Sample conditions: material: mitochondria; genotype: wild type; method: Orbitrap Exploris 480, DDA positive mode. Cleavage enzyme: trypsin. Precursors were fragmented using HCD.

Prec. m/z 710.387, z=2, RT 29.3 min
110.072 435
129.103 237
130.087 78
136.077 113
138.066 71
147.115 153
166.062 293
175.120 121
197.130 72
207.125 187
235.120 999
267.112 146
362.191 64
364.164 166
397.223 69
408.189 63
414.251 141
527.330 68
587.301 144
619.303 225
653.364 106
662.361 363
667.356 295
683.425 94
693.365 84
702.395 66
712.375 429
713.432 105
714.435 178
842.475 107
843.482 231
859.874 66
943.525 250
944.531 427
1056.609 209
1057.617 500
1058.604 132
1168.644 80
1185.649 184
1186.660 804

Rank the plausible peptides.
  PHELTESVLPAAR (0.99)

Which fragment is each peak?
175.12 y1; 414.25 y4; 527.33 y5; 713.43 y7; 842.48 y8; 943.53 y9; 1056.61 y10; 1185.65 y11; 235.12 b2; 364.16 b3; 397.22 y4-NH3; 207.13 a2; 110.07 Imm-H

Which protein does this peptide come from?
Cytochrome b-c1 complex subunit 2, mitochondrial (QCR2, P07257), residues 116 to 128.

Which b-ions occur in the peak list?
b2 and b3.

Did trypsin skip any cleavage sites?
The peptide contains none.